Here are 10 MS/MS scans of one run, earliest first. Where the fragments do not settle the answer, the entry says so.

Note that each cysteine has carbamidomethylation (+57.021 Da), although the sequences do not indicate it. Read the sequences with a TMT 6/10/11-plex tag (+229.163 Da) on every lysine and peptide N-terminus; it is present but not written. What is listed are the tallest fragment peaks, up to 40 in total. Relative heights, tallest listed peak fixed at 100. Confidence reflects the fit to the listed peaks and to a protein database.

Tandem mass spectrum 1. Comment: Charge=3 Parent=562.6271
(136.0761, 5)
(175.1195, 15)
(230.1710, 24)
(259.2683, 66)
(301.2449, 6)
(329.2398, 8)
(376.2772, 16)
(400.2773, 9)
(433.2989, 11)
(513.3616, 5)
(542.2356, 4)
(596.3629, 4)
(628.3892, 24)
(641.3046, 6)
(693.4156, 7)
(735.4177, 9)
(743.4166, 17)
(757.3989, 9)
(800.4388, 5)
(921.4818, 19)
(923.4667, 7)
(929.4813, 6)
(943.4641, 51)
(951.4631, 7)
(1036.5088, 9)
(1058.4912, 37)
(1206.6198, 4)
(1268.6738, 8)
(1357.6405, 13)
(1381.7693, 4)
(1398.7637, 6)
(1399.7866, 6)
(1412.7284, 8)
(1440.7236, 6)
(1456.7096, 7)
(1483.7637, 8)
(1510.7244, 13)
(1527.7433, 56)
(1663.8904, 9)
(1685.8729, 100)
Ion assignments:
175.12 y1 +R
735.42 y7
943.46 y9 +GE(+21.98)
1058.49 y10 +D
1357.64 y13 +ALD
329.24 b1 +V
400.28 b2 +A
513.36 b3 +L
628.39 b4 +D
743.42 b5 +D
800.44 b6 +G
951.46 b7 +E(+21.98)
1206.62 b10 +VVG
1440.72 b12 +FS
301.24 a1
923.47 a7
1412.73 a12
1685.87 precursor
230.17 whole tag
Match: VALDDGEVVGFSAR, carrying a sodium ion in place of a proton (+21.982 Da) at an undetermined site
Confidence: 90%
Runners-up: none
Taxon: Bacillus subtilis

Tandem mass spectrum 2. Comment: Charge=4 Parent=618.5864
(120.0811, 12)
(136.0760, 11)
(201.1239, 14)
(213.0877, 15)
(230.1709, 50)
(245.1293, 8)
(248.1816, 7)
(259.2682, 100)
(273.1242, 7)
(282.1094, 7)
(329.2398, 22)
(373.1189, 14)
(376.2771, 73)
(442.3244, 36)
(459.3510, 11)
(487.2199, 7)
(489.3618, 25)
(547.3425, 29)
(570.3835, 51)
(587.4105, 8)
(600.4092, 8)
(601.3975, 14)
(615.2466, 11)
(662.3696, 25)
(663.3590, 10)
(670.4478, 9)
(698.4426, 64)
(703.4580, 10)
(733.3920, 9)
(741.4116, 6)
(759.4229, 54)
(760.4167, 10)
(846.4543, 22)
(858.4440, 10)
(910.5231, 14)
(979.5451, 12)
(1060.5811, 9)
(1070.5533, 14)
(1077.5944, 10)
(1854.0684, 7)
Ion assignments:
376.28 y1 +K
547.34 y3 +GN
662.37 y4 +N(+0.98)
759.42 y5 +P
846.45 y6 +S
1060.58 y8 +TI
329.24 b1 +V
442.32 b2 +L
570.38 b3 +Q
698.44 b4 +Q
910.52 b6 +PN(+0.98)
1070.55 b7 +C
670.45 a4
201.12 VT internal
213.09 PN(+0.98) internal
373.12 PN(+0.98)C internal
615.25 PN(+0.98)CLE internal
230.17 whole tag
Match: VLQQPN(+0.98)CLEVTISPN(+0.98)GNK
Confidence: 99%
Runners-up: none
Molecular formula: C101[13C]8H181N25[15N]2O35S
Error: +0.9 ppm
Share of listed intensity explained: 63%
Taxon: Bacillus subtilis

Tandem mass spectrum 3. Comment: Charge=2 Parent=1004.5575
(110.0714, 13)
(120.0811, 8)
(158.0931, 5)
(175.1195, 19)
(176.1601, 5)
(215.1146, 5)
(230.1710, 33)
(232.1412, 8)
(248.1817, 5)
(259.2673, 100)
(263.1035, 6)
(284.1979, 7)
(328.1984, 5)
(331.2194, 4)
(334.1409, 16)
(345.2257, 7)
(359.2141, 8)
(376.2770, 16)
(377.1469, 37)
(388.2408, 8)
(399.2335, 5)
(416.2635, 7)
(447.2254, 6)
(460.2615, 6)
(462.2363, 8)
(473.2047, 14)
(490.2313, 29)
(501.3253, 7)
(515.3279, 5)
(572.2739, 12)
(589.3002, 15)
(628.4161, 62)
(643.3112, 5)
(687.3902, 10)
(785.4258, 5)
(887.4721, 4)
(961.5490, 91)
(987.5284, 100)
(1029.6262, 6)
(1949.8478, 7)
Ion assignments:
376.28 y1 +K
359.21 b1 +E
460.26 b2 +T
785.43 b5 +PVE
331.22 a1
120.08 immonium F
230.17 whole tag
Match: ETPVELEFTQIDK with an M+1 precursor
Confidence: 55%
Runners-up: TEEKTTVRAEDNR with an M+1 precursor, probability 10%
The fragments do not clearly separate these candidates.

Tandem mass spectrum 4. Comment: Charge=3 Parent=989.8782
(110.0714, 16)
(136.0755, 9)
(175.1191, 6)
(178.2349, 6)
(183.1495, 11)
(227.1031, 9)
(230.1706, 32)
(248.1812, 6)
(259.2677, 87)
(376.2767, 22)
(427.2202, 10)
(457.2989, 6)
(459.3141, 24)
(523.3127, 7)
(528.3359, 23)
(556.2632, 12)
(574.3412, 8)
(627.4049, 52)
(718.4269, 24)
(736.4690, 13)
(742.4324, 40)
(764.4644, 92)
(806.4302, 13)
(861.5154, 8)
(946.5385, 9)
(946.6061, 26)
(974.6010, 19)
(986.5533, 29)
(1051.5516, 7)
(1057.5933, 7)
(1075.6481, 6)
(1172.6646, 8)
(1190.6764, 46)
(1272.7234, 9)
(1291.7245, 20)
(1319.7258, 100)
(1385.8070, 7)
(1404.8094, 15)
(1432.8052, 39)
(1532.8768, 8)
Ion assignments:
376.28 y1 +K
523.31 y2 +M(+15.99)
806.43 y5 +PAD
457.30 b2 +VQ
528.34 b3 +A
627.40 b4 +V
764.46 b5 +H
861.52 b6 +P
974.60 b7 +I
1075.65 b8 +T
1190.68 b9 +D
1319.73 b10 +E
1432.81 b11 +L
459.31 y2-CH4SO
574.34 y3-CH4SO
742.43 y5-CH4SO
986.55 y7-CH4SO
1057.59 y8-CH4SO
1172.66 b9-H2O
736.47 a5
946.61 a7
1291.72 a10
1404.81 a11
427.22 PITD internal
556.26 PITDE internal
110.07 immonium H
230.17 whole tag
Match: VQAVHPITDELIVAEAPFPADM(+15.99)K with an M+2 precursor
Confidence: 99%
Runners-up: none
Molecular formula: C129[13C]8H219N29[15N]2O39S
Share of listed intensity explained: 78%
Taxon: Bacillus subtilis

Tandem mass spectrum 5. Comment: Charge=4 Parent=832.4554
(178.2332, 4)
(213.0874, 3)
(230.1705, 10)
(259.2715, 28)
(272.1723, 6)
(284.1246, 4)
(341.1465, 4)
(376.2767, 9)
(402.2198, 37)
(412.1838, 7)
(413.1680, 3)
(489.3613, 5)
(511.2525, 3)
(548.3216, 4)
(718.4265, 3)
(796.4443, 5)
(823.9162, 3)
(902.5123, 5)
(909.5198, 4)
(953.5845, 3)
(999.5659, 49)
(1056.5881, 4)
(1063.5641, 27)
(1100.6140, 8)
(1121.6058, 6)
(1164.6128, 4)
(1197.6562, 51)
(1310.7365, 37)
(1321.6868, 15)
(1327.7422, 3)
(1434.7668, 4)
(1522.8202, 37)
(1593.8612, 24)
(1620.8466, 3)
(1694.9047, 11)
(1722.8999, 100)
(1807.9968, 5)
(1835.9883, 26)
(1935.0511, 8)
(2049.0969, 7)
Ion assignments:
272.17 y2 +PR
548.32 y4 +YL
1063.56 y9
1164.61 y10 +T
402.22 b2 +GD
953.58 b5 +PPK
1197.66 b7 +ED
1310.74 b8 +L
1522.82 b10 +PD
1593.86 b11 +A
1722.90 b12 +E
1835.99 b13 +I
1935.05 b14 +V
2049.10 b15 +N
902.51 y8-CH4SO
999.57 y9-CH4SO
1100.61 y10-CH4SO
1327.74 y12-CH4SO
1694.90 a12
1808.00 a13
213.09 DP internal
284.12 PDA internal
413.17 PDAE internal
796.44 PPKED internal
230.17 whole tag
Match: GDPPKEDLPDAEIVNLTPGTM(+15.99)LYLPR with an M+1 precursor
Confidence: 95%
Runners-up: none
Molecular formula: C143[13C]8H243N33[15N]2O46S
Share of listed intensity explained: 82%
Taxon: Bacillus subtilis

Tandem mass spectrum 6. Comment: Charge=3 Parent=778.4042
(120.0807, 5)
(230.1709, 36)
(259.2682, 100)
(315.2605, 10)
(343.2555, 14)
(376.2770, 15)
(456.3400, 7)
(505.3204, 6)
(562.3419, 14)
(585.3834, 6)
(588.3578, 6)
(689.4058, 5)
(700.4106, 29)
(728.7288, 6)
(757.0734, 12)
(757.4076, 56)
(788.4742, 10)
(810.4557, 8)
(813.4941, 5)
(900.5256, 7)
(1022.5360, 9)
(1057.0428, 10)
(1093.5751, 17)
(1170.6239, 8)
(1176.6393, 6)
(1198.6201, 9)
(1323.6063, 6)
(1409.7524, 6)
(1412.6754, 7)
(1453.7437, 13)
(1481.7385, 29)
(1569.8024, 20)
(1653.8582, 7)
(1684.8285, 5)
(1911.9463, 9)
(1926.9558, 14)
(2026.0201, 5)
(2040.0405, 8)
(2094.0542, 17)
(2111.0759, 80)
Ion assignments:
376.28 y1 +K
505.32 y2 +E
343.26 b1 +L
456.34 b2 +L
585.38 b3 +E
700.41 b4 +D
813.49 b5 +L
900.53 b6 +S
1176.64 b8 +FE
1481.74 b11 +APD(+21.98)
588.36 y3-CH4SO
689.41 y4-CH4SO
788.47 y5-CH4SO
1022.54 y7-CH4SO
1093.58 y8-CH4SO
1569.80 y12-CH4SO
1684.83 y13-CH4SO
1926.96 y15-CH4SO
315.26 a1
1453.74 a11
757.07 precursor-CH4SO^3+
120.08 immonium F
230.17 whole tag
Match: LLEDLSFEAPDVTM(+15.99)EK with a sodium ion in place of a proton (+21.982 Da) (unlocalised)
Confidence: 90%
Runners-up: none
Taxon: Bacillus subtilis

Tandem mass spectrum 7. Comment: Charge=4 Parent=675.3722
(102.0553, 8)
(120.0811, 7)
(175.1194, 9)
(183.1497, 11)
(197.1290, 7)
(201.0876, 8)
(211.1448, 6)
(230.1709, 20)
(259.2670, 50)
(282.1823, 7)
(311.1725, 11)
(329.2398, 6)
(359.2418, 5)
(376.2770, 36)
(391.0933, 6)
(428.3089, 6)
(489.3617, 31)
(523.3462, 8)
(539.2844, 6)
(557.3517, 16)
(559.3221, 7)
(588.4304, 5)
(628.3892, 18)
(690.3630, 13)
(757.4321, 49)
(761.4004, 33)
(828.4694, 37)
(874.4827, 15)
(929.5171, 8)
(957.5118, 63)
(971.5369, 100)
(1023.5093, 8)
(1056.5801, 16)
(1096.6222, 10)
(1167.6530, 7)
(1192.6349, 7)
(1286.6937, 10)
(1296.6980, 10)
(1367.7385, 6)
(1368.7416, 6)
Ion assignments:
376.28 y1 +K
489.36 y2 +L
588.43 y3 +V
539.28 y18^4+
1056.58 b9
102.06 immonium E
230.17 whole tag
Match: IEAVTGQGAYVEMN(+0.98)SQISVLK with an M+2 precursor
Confidence: 35%
Runners-up: IEAVTGQGAYVEMNSQ(+0.98)ISVLK with an M+2 precursor, probability 10%; IEAVTGQGAYVEMNSQISVLK with an M+3 precursor, probability 10%; IEAVTGQ(+0.98)GAYVEMNSQISVLK with an M+2 precursor, probability 5%
The extra dalton could be deamidation or an isotope peak.

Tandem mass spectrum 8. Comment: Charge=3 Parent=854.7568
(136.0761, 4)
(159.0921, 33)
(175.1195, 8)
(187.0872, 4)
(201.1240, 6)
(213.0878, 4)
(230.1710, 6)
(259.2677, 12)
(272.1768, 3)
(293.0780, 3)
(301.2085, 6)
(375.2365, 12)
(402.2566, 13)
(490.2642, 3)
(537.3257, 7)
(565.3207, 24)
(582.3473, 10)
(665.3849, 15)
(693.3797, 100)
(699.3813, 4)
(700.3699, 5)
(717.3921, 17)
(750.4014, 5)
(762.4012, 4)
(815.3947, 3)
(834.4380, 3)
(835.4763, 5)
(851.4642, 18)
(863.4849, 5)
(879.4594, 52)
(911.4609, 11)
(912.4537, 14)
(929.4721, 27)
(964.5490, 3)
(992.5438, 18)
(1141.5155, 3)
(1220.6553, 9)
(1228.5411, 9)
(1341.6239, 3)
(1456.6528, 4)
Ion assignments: nothing assigned
Match: unidentified

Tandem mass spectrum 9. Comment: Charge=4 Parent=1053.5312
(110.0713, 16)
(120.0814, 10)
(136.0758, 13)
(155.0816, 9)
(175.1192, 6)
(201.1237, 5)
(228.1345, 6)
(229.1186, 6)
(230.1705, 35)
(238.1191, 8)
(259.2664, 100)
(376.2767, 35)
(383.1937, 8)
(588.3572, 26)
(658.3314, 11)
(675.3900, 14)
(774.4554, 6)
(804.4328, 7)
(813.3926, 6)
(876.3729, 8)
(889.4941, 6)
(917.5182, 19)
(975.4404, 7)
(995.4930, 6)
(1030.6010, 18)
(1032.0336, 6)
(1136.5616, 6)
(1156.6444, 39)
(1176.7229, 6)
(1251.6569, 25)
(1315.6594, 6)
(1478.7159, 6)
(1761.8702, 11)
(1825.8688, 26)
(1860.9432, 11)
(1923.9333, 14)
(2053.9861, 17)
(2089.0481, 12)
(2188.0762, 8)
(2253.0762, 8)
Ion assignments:
376.28 y1 +K
588.36 y3 +PD
675.39 y4 +S
774.46 y5 +V
889.49 y6 +D
1156.64 y9 +PGI
1315.66 b9
658.33 b9^2+
1478.72 b10 +Y
813.39 b11^2+ +F
1825.87 b13 +AE
2053.99 b15 +VE
2253.08 b17 +QA
1251.66 b9-CH4SO
1761.87 b13-CH4SO
1860.94 b14-CH4SO
155.08 PG internal
201.12 LD-CO internal
229.12 LD internal
383.19 PGID internal
120.08 immonium F
136.08 immonium Y
230.17 whole tag
Match: M(+15.99)VLDRNPEN(+0.98)YFAEVEQATFSPGTLVPGIDVSPDK
Confidence: 55%
Runners-up: M(+15.99)VLDRN(+0.98)PENYFAEVEQATFSPGTLVPGIDVSPDK, probability 30%
These differ only in where the modification sits.
Taxon: Bacillus subtilis

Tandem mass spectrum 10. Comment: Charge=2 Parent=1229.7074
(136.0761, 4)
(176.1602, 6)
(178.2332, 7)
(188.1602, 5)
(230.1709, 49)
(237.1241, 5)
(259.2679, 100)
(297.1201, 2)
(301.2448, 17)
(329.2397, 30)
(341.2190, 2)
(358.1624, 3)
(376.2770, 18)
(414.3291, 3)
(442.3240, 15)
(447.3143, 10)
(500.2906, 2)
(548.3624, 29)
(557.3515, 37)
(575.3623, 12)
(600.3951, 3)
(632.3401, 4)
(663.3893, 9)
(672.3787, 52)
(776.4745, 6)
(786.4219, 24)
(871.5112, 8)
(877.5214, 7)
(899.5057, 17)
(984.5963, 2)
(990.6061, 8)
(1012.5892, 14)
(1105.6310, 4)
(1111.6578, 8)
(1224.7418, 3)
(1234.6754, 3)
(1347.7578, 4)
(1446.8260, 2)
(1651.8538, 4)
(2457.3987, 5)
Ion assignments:
376.28 y1 +K
447.31 y2 +A
548.36 y3 +T
663.39 y4 +D
776.47 y5 +L
877.52 y6 +T
990.61 y7 +L
1105.63 y8 +D
1234.68 y9 +E
1347.76 y10 +L
1446.83 y11 +V
329.24 b1 +V
442.32 b2 +I
557.35 b3 +D
672.38 b4 +N(+0.98)
786.42 b5 +N
899.51 b6 +I
1012.59 b7 +I
1111.66 b8 +V
1224.74 b9 +L
301.24 a1
414.33 a2
871.51 a6
984.60 a7
341.22 NII internal
358.16 LED internal
230.17 whole tag
Match: VIDN(+0.98)NIIVLEDLTLDTAK
Confidence: 98%
Runners-up: none
Molecular formula: C104[13C]8H190N22[15N]2O36
Error: +0.8 ppm
Share of listed intensity explained: 71%
Taxon: Bacillus subtilis

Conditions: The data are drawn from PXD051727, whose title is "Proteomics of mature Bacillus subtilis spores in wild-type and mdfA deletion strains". The sample was sourced from Bacillus subtilis PY79. The peptides result from digestion with trypsin. The data come from Orbitrap Fusion.